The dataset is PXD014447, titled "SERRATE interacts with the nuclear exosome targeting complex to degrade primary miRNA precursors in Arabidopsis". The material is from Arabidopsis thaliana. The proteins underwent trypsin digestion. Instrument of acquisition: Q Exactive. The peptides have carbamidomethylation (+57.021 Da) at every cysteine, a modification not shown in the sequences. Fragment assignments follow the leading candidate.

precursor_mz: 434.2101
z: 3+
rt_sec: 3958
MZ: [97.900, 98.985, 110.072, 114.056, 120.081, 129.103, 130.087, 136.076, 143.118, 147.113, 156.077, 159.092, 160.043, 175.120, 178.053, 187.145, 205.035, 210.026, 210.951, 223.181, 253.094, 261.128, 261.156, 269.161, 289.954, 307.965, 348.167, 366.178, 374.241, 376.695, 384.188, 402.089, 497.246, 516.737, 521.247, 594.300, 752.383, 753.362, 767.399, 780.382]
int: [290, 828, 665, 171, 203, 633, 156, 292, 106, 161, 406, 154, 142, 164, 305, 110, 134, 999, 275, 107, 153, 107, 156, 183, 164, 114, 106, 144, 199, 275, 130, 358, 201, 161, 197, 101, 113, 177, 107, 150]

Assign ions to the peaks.
- 156.077: y1
- 269.161: y2
- 384.188: y3
- 521.247: y4
- 261.128: y4^2+
- 497.246: b5
- 594.300: b6
- 780.382: b7
- 516.737: b9^2+
- 366.178: y3-18
- 752.383: a7
- 110.072: imm H
- 159.092: imm W

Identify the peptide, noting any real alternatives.
GGPREPWHDIH - 99%

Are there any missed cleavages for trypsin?
1, C-terminal to R4.

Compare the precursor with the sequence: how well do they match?
Since the calculated m/z is 434.2109, the error works out to -1.8 ppm.

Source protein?
Phospholipase D alpha 1 (PLDALPHA1, Q38882), residues 399 to 409; the same sequence is also encoded elsewhere (other genes: 9).